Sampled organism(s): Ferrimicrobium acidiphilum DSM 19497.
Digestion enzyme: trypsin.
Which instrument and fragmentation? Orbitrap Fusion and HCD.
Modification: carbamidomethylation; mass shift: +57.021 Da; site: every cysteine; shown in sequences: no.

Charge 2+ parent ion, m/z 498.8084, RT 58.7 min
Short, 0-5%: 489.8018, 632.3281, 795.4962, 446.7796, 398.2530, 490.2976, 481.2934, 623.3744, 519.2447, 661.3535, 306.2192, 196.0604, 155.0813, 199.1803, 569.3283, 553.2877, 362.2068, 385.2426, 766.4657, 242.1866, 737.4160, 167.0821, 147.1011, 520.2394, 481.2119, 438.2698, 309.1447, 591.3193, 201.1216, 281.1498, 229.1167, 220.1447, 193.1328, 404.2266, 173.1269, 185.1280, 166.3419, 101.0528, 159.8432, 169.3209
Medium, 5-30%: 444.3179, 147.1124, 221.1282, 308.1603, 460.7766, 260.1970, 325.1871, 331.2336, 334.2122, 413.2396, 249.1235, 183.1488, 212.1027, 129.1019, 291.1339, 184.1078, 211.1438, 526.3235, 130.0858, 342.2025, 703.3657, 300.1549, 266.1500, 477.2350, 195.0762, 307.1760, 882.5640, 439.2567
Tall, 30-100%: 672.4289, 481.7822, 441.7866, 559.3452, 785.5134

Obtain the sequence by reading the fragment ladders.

In neutral form, the 2+ precursor at m/z 498.8084 has a mass of 995.602 Da.

y ions, from the C-terminus, starting at water plus a proton (19.018):
y1 147.1124: +128.0946 = K
y2 260.1970: +113.0846 = L/I
y3 331.2336: +71.0366 = A
y4 444.3179: +113.0843 = L/I
y5 559.3452: +115.0273 = D
y6 672.4289: +113.0837 = L/I
y7 785.5134: +113.0845 = L/I
y8 882.5640: +97.0506 = P
Taking the last y ion from MH+ leaves 114.05 = N

Reading from the N-terminal end, the b series starts at a proton (1.007):
b2 212.1027: +211.0954 = a gap, perhaps N + P
b3 325.1871: +113.0844 = L/I
b4 438.2698: +113.0827 = L/I
b? 737.4160: +299.1462 = a gap, perhaps L/I + W
Remainder from the last b ion to MH+ minus water: 241.18 = a gap, perhaps K + L/I

Answer: the peptide is NPLLDIALK, with calculated mass 995.602 Da. These steps cannot tell L from I.

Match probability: 0.99
Peaks accounted for: y(1)-H2O = 129.1019, y(1)-NH3 = 130.0858, y(1) = 147.1124, internal PL-CO = 183.1488, a(2) = 184.1078, internal IA = 185.1280, b(2)-NH3 = 195.0762, internal LD-CO = 201.1216, internal PL = 211.1438, b(2) = 212.1027, internal LD = 229.1167, y(2)-H2O = 242.1866, y(2) = 260.1970, internal DIA = 300.1549, b(3)-H2O = 307.1760, b(3)-NH3 = 308.1603, b(3) = 325.1871, y(3) = 331.2336, internal LLD = 342.2025, internal LDIA = 413.2396, b(4) = 438.2698, internal PLLD = 439.2567, y(8) 2+ = 441.7866, y(4) = 444.3179, p-H2O 2+ = 489.8018, p-NH3 2+ = 490.2976, y(5) = 559.3452, internal PLLDIA = 623.3744, y(6) = 672.4289, b(7) = 737.4160, y(7) = 785.5134, y(8) = 882.5640